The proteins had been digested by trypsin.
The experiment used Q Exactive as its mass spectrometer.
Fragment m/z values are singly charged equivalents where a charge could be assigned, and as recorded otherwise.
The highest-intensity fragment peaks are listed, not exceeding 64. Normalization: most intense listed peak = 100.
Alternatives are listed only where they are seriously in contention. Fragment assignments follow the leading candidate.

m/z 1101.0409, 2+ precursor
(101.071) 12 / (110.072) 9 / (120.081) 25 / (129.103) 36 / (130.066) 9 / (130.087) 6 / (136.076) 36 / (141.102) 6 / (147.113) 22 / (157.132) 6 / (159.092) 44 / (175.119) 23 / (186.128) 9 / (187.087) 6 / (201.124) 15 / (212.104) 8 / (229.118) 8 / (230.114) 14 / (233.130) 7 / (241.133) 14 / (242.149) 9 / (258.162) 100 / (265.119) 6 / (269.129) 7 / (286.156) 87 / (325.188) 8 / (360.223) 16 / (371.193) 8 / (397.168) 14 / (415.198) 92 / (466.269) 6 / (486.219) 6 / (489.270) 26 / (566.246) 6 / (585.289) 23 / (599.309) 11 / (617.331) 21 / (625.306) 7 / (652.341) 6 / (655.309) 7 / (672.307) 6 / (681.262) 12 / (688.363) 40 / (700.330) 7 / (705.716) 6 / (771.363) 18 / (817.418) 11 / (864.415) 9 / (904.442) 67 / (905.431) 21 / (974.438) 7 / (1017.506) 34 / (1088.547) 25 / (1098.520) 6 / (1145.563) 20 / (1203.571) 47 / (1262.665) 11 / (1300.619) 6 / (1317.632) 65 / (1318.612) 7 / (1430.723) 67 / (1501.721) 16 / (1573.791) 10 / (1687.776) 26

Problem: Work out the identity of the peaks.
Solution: 101.071 -> imm(Q) | 129.103 -> y1-H2O | 130.087 -> y1-NH3 | 147.113 -> y1 | 159.092 -> imm(W) | 201.124 -> int(LS) | 229.118 -> int(VE) | 258.162 -> a2 | 286.156 -> b2 | 360.223 -> y3 | 371.193 -> int(DAAL) | 415.198 -> b3 | 489.270 -> y4 | 599.309 -> y5-H2O | 617.331 -> y5 | 688.363 -> y6 | 700.330 -> b6 | 771.363 -> b7 | 817.418 -> y7 | 904.442 -> y8 | 1017.506 -> y9 | 1088.547 -> y10 | 1203.571 -> y11 | 1300.619 -> y12-NH3 | 1317.632 -> y12 | 1430.723 -> y13 | 1501.721 -> y14

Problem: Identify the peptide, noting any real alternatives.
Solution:
1. WVEVDAALNDALSEAQENVK [99%]